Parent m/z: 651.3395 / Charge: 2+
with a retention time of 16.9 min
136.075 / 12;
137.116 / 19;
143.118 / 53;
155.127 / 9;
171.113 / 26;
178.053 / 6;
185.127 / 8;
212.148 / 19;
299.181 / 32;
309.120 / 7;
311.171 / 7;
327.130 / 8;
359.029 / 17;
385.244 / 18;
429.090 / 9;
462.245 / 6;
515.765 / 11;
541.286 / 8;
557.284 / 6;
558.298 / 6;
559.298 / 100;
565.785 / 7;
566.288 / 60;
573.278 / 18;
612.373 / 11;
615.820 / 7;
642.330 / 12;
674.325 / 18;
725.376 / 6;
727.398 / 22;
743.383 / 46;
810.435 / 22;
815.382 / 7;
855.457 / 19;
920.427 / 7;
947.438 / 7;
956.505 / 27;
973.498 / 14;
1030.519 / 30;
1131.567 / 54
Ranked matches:
  AVTGYK[Label:13C(6)15N(2)]DPYSGK[Label:13C(6)15N(2)]: near certain
Formula: C46[13C]12H88N10[15N]4O19; Monoisotopic mass: 1300.6634 Da; Error: +0.8 ppm; Bonds covered: 11 of 11; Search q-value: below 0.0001; From protein: Plectin (PLEC, Q15149); Protein positions: 4147-4158; Neutral mass: 1300.664 Da
Ions assigned:
155.127 → y1
212.148 → y2
299.181 → y3
462.245 → y4
559.298 → y5
674.325 → y6
810.435 → y7
973.498 → y8
1030.519 → y9
515.765 → y9^2+
1131.567 → y10
566.288 → y10^2+
615.820 → y11^2+
171.113 → b2
743.383 → b7
137.116 → y1-H2O
541.286 → y5-H2O
557.284 → y10-H2O^2+
311.171 → b4-H2O
725.376 → b7-H2O
143.118 → a2
642.330 → precursor-H2O^2+
136.075 → immonium Y

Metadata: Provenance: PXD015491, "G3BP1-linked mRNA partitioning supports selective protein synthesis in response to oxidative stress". Sample origin: Homo sapiens. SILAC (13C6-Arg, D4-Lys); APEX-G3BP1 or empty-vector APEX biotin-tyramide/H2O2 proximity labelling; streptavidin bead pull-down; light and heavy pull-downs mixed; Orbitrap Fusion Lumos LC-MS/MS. Conditions of this sample: strain: PC-3; material: cells; extract: streptavidin pull-down of APEX-biotinylated proteins; silac mix: light empty-vector APEX control and heavy APEX-G3BP1. Proteolytic enzyme: trypsin. The peptide ions were fragmented by HCD; the mass spectrometer was Orbitrap Fusion Lumos.